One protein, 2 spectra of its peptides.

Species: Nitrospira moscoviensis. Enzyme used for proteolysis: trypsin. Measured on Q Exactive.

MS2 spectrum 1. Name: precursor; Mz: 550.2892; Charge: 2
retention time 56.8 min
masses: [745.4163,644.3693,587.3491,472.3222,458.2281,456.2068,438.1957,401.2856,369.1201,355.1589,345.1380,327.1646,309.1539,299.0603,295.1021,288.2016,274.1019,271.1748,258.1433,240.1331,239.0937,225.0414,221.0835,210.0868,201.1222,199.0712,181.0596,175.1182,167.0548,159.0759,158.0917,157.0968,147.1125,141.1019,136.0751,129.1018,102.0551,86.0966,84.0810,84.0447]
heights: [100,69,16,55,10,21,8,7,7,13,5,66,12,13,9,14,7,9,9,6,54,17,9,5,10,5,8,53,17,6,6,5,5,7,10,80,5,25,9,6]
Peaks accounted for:
175.1182	y1 +R
288.2016	y2 +L
401.2856	y3 +L
472.3222	y4 +A
587.3491	y5 +D
644.3693	y6 +G
745.4163	y7 +T
199.0712	b2 +(-17.03)-QS
355.1589	b4 +GV
456.2068	b5 +T
158.0917	y1-NH3
271.1748	y2-NH3
181.0596	b2-H2O
438.1957	b5-H2O
84.0447	a1
327.1646	a4
129.1018	internal-GV-CO
157.0968	internal-GV
159.0759	internal-TG
201.1222	internal-VT
240.1331	internal-GVT-H2O
258.1433	internal-GVT
274.1019	internal-TGD
345.1380	internal-TGDA
86.0966	imm L/I
Leading candidate: (-17.03)-QSGVTGDALLR (prob. 0.99)

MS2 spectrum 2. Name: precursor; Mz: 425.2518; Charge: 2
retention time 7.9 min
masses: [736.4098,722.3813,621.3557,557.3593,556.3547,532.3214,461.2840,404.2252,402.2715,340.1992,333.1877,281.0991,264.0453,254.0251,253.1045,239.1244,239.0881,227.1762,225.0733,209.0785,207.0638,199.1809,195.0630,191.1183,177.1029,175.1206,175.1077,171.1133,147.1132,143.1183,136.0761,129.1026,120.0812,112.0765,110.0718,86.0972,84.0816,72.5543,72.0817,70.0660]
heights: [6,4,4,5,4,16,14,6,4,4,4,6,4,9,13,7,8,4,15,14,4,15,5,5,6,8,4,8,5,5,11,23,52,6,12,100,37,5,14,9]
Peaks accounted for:
147.1132	y1 +K
461.2840	y4 +ASR
532.3214	y5 +A
340.1992	y6(2+) +F
736.4098	y7 +G
171.1133	b2 +LG
129.1026	y1-H2O
143.1183	a2
84.0816	imm K-NH3
86.0972	imm L/I
120.0812	imm F
Leading candidate: LGFAASRK (prob. 0.99)

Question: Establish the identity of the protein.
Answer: Small ribosomal subunit protein uS4 (rpsD, A0A0K2G9P3).

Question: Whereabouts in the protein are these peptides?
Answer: QSGVTGDALLR (84-94), LGFAASRK (107-114).

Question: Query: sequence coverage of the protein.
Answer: 9% coverage, from 19 of 208 residues.